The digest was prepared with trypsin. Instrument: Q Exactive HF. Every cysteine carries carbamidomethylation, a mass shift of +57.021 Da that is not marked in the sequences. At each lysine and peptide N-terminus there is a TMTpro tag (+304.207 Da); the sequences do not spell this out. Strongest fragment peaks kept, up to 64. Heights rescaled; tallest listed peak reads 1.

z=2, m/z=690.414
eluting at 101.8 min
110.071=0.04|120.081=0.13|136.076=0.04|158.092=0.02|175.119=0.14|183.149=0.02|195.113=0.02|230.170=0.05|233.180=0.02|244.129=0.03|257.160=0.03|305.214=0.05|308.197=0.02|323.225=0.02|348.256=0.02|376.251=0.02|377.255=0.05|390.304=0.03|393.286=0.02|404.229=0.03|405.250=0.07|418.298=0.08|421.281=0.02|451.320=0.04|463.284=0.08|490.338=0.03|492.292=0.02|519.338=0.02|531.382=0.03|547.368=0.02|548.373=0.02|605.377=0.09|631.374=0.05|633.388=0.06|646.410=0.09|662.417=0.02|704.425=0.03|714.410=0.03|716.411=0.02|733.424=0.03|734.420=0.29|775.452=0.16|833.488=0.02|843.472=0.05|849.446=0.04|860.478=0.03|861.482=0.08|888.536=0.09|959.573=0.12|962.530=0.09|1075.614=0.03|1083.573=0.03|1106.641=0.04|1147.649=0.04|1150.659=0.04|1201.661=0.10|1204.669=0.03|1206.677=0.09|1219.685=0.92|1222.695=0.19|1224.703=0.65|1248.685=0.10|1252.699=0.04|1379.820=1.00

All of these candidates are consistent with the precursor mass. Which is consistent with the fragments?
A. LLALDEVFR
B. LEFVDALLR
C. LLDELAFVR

LLDELAFVR, listed as C.

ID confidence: high
Peak identities: 175.119 y1 +R, 492.292 y4 +AFV, 605.377 y5 +L, 734.420 y6 +E, 849.446 y7 +D, 962.530 y8 +L, 418.298 b1 +L, 531.382 b2 +L, 646.410 b3 +D, 775.452 b4 +E, 888.536 b5 +L, 959.573 b6 +A, 1106.641 b7 +F, 158.092 y1-NH3, 257.160 y2-NH3, 404.229 y3-NH3, 716.411 y6-H2O, 390.304 a1, 1379.820 parent, 120.081 immonium F, 305.214 intact tag